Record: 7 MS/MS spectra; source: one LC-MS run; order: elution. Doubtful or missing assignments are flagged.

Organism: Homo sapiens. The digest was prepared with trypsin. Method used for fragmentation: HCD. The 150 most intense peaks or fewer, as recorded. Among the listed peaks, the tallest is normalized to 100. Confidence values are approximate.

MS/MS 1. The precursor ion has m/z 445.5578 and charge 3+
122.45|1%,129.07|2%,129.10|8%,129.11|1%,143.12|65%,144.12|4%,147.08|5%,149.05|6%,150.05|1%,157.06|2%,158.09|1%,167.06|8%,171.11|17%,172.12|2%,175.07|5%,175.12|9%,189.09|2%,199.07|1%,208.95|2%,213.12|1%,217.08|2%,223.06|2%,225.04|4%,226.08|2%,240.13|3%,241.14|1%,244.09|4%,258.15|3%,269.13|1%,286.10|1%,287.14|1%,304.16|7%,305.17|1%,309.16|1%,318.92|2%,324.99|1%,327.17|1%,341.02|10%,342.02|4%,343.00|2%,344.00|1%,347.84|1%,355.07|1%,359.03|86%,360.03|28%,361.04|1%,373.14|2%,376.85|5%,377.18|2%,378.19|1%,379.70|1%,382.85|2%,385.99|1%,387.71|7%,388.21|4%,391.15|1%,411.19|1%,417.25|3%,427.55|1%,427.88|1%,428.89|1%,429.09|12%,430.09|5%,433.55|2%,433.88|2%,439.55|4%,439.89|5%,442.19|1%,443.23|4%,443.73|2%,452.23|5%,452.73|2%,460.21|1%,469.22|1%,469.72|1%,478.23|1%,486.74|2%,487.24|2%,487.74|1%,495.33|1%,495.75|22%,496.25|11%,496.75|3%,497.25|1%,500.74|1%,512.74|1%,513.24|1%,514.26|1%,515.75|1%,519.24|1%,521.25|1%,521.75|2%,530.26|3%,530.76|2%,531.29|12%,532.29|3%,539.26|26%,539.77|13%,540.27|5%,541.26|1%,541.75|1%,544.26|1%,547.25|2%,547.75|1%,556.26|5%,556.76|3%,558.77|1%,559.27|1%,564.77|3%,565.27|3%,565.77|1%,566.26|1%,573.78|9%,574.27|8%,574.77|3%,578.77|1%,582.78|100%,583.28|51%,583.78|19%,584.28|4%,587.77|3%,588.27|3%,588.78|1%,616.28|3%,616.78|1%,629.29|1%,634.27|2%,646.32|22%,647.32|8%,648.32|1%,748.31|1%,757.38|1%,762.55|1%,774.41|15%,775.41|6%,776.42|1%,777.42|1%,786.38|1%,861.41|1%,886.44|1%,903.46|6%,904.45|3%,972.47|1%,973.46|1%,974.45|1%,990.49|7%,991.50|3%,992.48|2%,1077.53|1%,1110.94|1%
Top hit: GLSSSEKDNIER
Confidence in the match: almost certain, 99%
Chemical formula: C53H91N17O23 | Share of listed intensity explained: 67% | Observed mass: 1333.652 Da | Order not shown by the fragments: G1-L2
What each peak is: 143.12 (a_2+) | 144.12 (a_2+ isotope) | 147.08 (int SS-CO) | 157.06 (int SS-H2O) | 158.09 (y_1-NH3+) | 171.11 (b_2+) | 172.12 (b_2+ isotope) | 175.07 (int SS) | 175.12 (y_1+) | 189.09 (int SE-CO) | 199.07 (int SE-H2O) | 217.08 (int SE) | 240.13 (b_3-H2O+) | 241.14 (b_3-H2O+ isotope) | 258.15 (b_3+) | 287.14 (y_2-NH3+) | 304.16 (y_2+) | 305.17 (y_2+ isotope) | 327.17 (b_4-H2O+) | 387.71 (y_6++) | 388.21 (y_6++ isotope) | 391.15 (int SSSE) | 417.25 (y_3+) | 439.55 (parent-H2O+++) | 439.89 (parent-H2O+++ isotope) | 443.23 (y_7-H2O++) | 443.73 (y_7-H2O++ isotope) | 452.23 (y_7++) | 452.73 (y_7++ isotope) | 486.74 (y_8-H2O++) | 487.24 (y_8-NH3++) | 487.74 (y_8-NH3++ isotope) | 495.75 (y_8++) | 496.25 (y_8++ isotope) | 496.75 (y_8++ 2nd isotope) | 497.25 (y_8++ 3rd isotope) | 514.26 (y_4-NH3+) | 530.26 (y_9-H2O++) | 530.76 (y_9-H2O++ isotope) | 531.29 (y_4+) | 532.29 (y_4+ isotope) | 539.26 (y_9++) | 539.77 (y_9++ isotope) | 540.27 (y_9++ 2nd isotope) | 573.78 (y_10-H2O++) | 574.27 (y_10-H2O++ isotope) | 574.77 (y_10-H2O++ 2nd isotope) | 582.78 (y_10++) | 583.28 (y_10++ isotope) | 583.78 (y_10++ 2nd isotope) | 584.28 (y_10++ 3rd isotope) | 629.29 (y_5-NH3+) | 646.32 (y_5+) | 647.32 (y_5+ isotope) | 648.32 (y_5+ 2nd isotope) | 757.38 (y_6-NH3+) | 774.41 (y_6+) | 775.41 (y_6+ isotope) | 776.42 (y_6+ 2nd isotope) | 903.46 (y_7+) | 904.45 (y_7+ isotope) | 972.47 (y_8-H2O+) | 973.46 (y_8-NH3+) | 990.49 (y_8+) | 1077.53 (y_9+)

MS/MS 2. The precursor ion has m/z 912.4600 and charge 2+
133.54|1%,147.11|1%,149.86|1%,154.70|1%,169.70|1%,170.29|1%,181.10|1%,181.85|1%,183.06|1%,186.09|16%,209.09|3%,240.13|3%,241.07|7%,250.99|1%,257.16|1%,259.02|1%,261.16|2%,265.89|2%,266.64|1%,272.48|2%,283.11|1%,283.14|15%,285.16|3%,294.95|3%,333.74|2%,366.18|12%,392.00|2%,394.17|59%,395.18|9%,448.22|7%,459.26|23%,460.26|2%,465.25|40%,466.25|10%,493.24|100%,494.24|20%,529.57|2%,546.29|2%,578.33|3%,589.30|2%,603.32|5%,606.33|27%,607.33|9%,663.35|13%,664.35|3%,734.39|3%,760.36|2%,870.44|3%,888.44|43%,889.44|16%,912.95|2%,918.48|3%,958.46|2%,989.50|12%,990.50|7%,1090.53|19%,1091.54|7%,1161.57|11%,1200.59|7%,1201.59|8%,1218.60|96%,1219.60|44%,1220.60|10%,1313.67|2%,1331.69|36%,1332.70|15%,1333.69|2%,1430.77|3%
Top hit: [-17.0265]-QPGQVIGATTPSTGSPTNK
Confidence in the match: almost certain, 99%
Chemical formula: C77H126N22O29 | Share of listed intensity explained: 91% | Observed mass: 1822.905 Da | Order not shown by the fragments: Q1-P2, G3-Q4, P11-T13, P16-T17
What each peak is: 147.11 (y_1+) | 181.10 (a_2+) | 186.09 (int GQ) | 209.09 (b_2+) | 261.16 (y_2+) | 283.14 (int PGQ) | 285.16 (int GQV) | 366.18 (a_4+) | 394.17 (b_4+) | 395.18 (b_4+ isotope) | 459.26 (y_4+) | 465.25 (a_5+) | 466.25 (a_5+ isotope) | 493.24 (b_5+) | 494.24 (b_5+ isotope) | 546.29 (y_5+) | 578.33 (a_6+) | 589.30 (b_6-NH3+) | 603.32 (y_6+) | 606.33 (b_6+) | 607.33 (b_6+ isotope) | 663.35 (b_7+) | 664.35 (b_7+ isotope) | 734.39 (b_8+) | 870.44 (y_9-H2O+) | 888.44 (y_9+) | 918.48 (b_10-H2O+) | 989.50 (y_10+) | 990.50 (y_10+ isotope) | 1090.53 (y_11+) | 1091.54 (y_11+ isotope) | 1161.57 (y_12+) | 1200.59 (y_13-H2O+) | 1201.59 (y_13-NH3+) | 1218.60 (y_13+) | 1219.60 (y_13+ isotope) | 1220.60 (y_13+ 2nd isotope) | 1313.67 (y_14-H2O+) | 1331.69 (y_14+) | 1332.70 (y_14+ isotope) | 1430.77 (y_15+)

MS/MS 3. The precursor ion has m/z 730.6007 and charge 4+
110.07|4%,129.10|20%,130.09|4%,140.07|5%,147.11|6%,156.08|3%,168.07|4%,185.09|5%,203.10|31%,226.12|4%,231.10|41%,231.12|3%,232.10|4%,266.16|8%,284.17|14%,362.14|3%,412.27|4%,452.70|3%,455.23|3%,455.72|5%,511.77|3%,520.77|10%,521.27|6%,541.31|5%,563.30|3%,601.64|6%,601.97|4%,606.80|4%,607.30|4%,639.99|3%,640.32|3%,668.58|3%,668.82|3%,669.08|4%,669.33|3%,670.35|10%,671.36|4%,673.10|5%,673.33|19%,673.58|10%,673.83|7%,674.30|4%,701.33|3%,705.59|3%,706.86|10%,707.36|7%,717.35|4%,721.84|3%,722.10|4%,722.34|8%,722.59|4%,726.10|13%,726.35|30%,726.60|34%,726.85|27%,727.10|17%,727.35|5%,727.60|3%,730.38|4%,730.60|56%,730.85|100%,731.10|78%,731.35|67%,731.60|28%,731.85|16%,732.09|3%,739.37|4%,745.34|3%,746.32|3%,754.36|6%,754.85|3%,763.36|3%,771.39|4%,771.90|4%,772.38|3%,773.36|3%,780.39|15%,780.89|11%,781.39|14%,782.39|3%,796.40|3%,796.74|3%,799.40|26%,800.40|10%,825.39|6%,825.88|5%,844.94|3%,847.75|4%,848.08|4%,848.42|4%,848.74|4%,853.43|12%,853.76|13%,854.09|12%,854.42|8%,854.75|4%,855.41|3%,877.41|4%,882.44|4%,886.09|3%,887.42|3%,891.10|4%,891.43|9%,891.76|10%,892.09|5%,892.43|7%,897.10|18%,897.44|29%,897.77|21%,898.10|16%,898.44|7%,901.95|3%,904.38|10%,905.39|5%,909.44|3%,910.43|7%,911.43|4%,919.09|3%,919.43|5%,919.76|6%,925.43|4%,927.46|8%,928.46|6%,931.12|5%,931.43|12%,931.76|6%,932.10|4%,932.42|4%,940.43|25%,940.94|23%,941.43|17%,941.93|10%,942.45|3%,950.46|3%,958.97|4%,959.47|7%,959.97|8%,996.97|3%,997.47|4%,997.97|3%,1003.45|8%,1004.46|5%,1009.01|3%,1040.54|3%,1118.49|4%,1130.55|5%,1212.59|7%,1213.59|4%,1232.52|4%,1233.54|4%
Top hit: TEMGNKNEVNDKFSIGDLQEEEKHK
Confidence in the match: almost certain, 99%
Chemical formula: C122H195N35O46S | Share of listed intensity explained: 76% | Observed mass: 2918.374 Da | Order not shown by the fragments: T1-E2, G4-N5, K6-E8, S14-I15, G16-D17
What each peak is: 110.07 (immonium H) | 129.10 (y_1-H2O+) | 130.09 (y_1-NH3+) | 147.11 (y_1+) | 203.10 (a_2+) | 231.10 (b_2+) | 232.10 (b_2+ isotope) | 266.16 (y_2-H2O+) | 284.17 (y_2+) | 362.14 (b_3+) | 412.27 (y_3+) | 452.70 (b_8++) | 455.23 (y_7-H2O++) | 455.72 (y_7-NH3++) | 511.77 (y_8-H2O++) | 520.77 (y_8++) | 521.27 (y_8++ isotope) | 541.31 (y_4+) | 563.30 (y_14+++) | 601.64 (y_15+++) | 601.97 (y_15+++ isotope) | 606.80 (y_10++) | 607.30 (y_10++ isotope) | 640.32 (y_22++++) | 670.35 (y_5+) | 671.36 (y_5+ isotope) | 706.86 (y_12++) | 707.36 (y_12++ isotope) | 726.10 (parent-H2O++++) | 726.35 (parent-NH3++++) | 726.60 (parent-NH3++++ isotope) | 726.85 (parent-NH3++++ 2nd isotope) | 727.10 (parent-NH3++++ 3rd isotope) | 730.60 (parent++++) | 730.85 (parent++++ isotope) | 731.10 (parent++++ 2nd isotope) | 731.35 (parent++++ 3rd isotope) | 745.34 (b_13-H2O++) | 754.36 (b_13++) | 771.39 (y_13-H2O++) | 771.90 (y_13-H2O++ isotope) | 780.39 (y_13++) | 780.89 (y_13++ isotope) | 781.39 (y_13++ 2nd isotope) | 796.40 (y_20+++) | 796.74 (y_20+++ isotope) | 799.40 (y_6+) | 800.40 (y_6+ isotope) | 853.43 (y_22+++) | 853.76 (y_22+++ isotope) | 854.09 (y_22+++ 2nd isotope) | 854.42 (y_22+++ 3rd isotope) | 897.10 (y_23+++) | 897.44 (y_23+++ isotope) | 897.77 (y_23+++ 2nd isotope) | 898.10 (y_23+++ 3rd isotope) | 901.95 (y_15++) | 904.38 (b_8+) | 905.39 (b_8+ isotope) | 909.44 (y_7-H2O+) | 910.43 (y_7-NH3+) | 911.43 (y_7-NH3+ isotope) | 927.46 (y_7+) | 928.46 (y_7+ isotope) | 931.43 (b_17-H2O++) | 940.43 (b_17++) | 940.94 (b_17++ isotope) | 941.43 (b_17++ 2nd isotope) | 941.93 (b_17++ 3rd isotope) | 950.46 (y_16-NH3++) | 958.97 (y_16++) | 959.47 (y_16++ isotope) | 959.97 (y_16++ 2nd isotope) | 996.97 (b_18++) | 997.47 (b_18++ isotope) | 997.97 (b_18++ 2nd isotope) | 1003.45 (b_9+) | 1004.46 (b_9+ isotope) | 1040.54 (y_8+) | 1212.59 (y_10+) | 1213.59 (y_10+ isotope) | 1232.52 (b_11+)

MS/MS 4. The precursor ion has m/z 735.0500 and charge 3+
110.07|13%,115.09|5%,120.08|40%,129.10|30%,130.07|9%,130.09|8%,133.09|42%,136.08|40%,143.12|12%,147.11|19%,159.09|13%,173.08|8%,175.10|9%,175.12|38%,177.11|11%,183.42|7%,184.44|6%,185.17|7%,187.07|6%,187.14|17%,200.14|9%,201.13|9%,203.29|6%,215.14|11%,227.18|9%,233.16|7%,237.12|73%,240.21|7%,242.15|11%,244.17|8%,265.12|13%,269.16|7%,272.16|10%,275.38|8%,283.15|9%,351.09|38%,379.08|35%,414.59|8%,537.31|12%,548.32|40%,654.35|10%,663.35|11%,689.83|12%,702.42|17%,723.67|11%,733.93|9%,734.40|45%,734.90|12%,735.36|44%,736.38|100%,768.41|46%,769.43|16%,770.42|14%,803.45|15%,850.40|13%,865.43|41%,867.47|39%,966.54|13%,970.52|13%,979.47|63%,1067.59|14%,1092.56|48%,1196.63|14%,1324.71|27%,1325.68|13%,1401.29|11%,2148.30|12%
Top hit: TYTGLQTLGAETVVDVELHR at M+1
Confidence in the match: about even, 50%
Not ruled out: TYTGLQ[+0.9840]TLGAETVVDVELHR [about even, 40%]
Observed mass: 2202.128 Da (M+1 peak)
What each peak is, taking the likeliest candidate: 110.07 (immonium H) | 136.08 (immonium Y) | 175.12 (y_1+) | 237.12 (a_2+) | 242.15 (int LGA) | 265.12 (b_2+) | 272.16 (int TGL) | 654.35 (y_12-NH3++) | 768.41 (y_6+) | 867.47 (y_7+) | 966.54 (y_8+) | 1067.59 (y_9+) | 1196.63 (y_10+) | 1324.71 (y_12+)

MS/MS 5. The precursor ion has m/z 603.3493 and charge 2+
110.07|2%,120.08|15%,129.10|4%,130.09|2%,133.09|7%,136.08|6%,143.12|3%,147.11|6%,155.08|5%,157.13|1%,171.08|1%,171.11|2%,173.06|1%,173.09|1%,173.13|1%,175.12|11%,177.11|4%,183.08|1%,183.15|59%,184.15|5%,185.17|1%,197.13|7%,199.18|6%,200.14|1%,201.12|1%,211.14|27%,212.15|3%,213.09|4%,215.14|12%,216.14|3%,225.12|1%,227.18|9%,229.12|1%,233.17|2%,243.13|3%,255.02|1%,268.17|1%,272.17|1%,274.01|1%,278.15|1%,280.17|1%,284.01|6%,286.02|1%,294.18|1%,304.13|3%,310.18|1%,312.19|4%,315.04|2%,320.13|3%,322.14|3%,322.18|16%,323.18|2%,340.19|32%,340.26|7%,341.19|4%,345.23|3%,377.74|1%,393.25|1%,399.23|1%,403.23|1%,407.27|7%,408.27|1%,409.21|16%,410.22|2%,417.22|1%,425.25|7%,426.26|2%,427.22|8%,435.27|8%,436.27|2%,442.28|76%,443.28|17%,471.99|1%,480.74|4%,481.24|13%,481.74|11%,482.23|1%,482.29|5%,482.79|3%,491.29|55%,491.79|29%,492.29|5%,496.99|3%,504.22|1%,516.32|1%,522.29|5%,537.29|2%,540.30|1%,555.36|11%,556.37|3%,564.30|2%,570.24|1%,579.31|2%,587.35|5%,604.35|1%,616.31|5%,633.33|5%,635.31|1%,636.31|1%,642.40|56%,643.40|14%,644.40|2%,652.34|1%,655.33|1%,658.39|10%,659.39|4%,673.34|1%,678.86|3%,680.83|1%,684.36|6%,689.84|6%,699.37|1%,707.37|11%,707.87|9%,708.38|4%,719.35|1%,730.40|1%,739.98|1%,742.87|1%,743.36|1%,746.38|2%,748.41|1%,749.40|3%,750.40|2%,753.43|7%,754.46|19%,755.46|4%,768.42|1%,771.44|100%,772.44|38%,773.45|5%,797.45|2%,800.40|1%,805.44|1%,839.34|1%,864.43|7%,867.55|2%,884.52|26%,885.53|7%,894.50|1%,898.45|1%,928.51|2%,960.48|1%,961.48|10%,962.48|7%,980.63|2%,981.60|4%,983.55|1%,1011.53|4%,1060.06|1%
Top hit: [-17.0265]-QIPIESIPGIR
Confidence in the match: almost certain, 99%
Chemical formula: C55H92N14O16 | Share of listed intensity explained: 68% | Observed mass: 1204.684 Da | Order not shown by the fragments: Q1-I2, G9-I10
What each peak is: 143.12 (int GI-CO) | 155.08 (int PG) | 171.11 (int GI) | 173.13 (int SI-CO) | 175.12 (y_1+) | 183.15 (int IP-CO) | 184.15 (int IP-CO isotope) | 197.13 (a_2+) | 201.12 (int SI) | 211.14 (int IP) | 212.15 (int IP isotope) | 215.14 (int IE-CO) | 216.14 (int IE-CO isotope) | 225.12 (b_2+) | 243.13 (int IE) | 268.17 (int IPG) | 294.18 (a_3+) | 322.18 (b_3+) | 323.18 (b_3+ isotope) | 340.19 (int PIE) | 341.19 (int PIE isotope) | 345.23 (y_3+) | 407.27 (a_4+) | 408.27 (a_4+ isotope) | 425.25 (y_4-NH3+) | 426.26 (y_4-NH3+ isotope) | 427.22 (int PIES) | 435.27 (b_4+) | 436.27 (b_4+ isotope) | 442.28 (y_4+) | 443.28 (y_4+ isotope) | 482.29 (y_9-H2O++) | 482.79 (y_9-H2O++ isotope) | 491.29 (y_9++) | 491.79 (y_9++ isotope) | 492.29 (y_9++ 2nd isotope) | 540.30 (int PIESI) | 555.36 (y_5+) | 556.37 (y_5+ isotope) | 564.30 (b_5+) | 633.33 (b_6-H2O+) | 642.40 (y_6+) | 643.40 (y_6+ isotope) | 644.40 (y_6+ 2nd isotope) | 753.43 (y_7-H2O+) | 771.44 (y_7+) | 772.44 (y_7+ isotope) | 773.45 (y_7+ 2nd isotope) | 884.52 (y_8+) | 885.53 (y_8+ isotope)

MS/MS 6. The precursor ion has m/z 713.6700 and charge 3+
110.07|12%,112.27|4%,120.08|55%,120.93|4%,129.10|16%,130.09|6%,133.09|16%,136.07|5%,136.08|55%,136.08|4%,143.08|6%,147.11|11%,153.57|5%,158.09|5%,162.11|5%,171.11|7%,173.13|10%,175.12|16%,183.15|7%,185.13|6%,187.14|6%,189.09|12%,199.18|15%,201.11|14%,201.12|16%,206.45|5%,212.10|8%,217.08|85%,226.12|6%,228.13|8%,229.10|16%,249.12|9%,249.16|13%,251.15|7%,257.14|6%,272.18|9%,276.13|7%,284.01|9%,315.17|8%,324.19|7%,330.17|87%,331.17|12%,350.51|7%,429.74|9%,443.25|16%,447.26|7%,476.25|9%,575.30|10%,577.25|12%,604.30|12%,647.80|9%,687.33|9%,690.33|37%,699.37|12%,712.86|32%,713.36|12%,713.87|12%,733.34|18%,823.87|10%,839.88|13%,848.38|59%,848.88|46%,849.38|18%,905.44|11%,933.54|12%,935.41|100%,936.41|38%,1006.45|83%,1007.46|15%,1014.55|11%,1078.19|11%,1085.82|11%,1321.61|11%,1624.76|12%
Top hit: SEIIPMFSN[+0.9840]LASDEQDSVR
Confidence in the match: almost certain, 98%
Chemical formula: C90H143N23O35S | Share of listed intensity explained: 54% | Observed mass: 2137.988 Da | Order not shown by the fragments: S1-E2, P5-F7, N9-L10, D16-V18
What each peak is: 120.08 (immonium F) | 158.09 (y_1-NH3+) | 175.12 (y_1+) | 185.13 (int LA) | 189.09 (a_2+) | 201.11 (int PM-CO) | 217.08 (b_2+) | 229.10 (int PM) | 330.17 (b_3+) | 331.17 (b_3+ isotope) | 443.25 (b_4+) | 476.25 (y_4+) | 604.30 (y_5+) | 733.34 (y_6+) | 839.88 (y_15-H2O++) | 848.38 (y_7+) | 849.38 (y_7+ isotope) | 905.44 (b_8+) | 935.41 (y_8+) | 936.41 (y_8+ isotope) | 1006.45 (y_9+) | 1007.46 (y_9+ isotope) | 1321.61 (y_12+)

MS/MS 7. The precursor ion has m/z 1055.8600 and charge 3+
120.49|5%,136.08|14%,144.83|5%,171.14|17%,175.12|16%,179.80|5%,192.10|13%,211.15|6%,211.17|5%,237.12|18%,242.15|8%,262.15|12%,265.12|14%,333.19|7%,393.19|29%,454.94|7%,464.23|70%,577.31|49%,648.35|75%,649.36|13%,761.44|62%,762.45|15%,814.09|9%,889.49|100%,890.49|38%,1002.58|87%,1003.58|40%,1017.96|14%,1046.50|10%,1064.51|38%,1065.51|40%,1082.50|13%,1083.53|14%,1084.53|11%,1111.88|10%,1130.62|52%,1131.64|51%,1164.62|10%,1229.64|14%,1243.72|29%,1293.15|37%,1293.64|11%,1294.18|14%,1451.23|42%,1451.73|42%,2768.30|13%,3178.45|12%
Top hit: YTSDLEQARPQTSGEEELQLQLALAMSR at M+1
Confidence in the match: highly likely, 90%
Chemical formula: C133H218N38O49S | Share of listed intensity explained: 73% | Observed mass: 3164.558 Da (M+1 peak) | Order not shown by the fragments: Y1-T2, S3-L5, E6-Q7, A8-R9, P10-E17
What each peak is: 136.08 (immonium Y) | 175.12 (y_1+) | 237.12 (a_2+) | 242.15 (int LQ) | 262.15 (y_2+) | 265.12 (b_2+) | 393.19 (y_3+) | 464.23 (y_4+) | 577.31 (y_5+) | 648.35 (y_6+) | 649.36 (y_6+ isotope) | 761.44 (y_7+) | 762.45 (y_7+ isotope) | 889.49 (y_8+) | 890.49 (y_8+ isotope) | 1002.58 (y_9+) | 1003.58 (y_9+ isotope) | 1017.96 (b_18++) | 1046.50 (b_9-H2O+) | 1064.51 (b_9+) | 1065.51 (b_9+ isotope) | 1130.62 (y_10+) | 1164.62 (y_21++) | 1243.72 (y_11+) | 1293.15 (y_23++)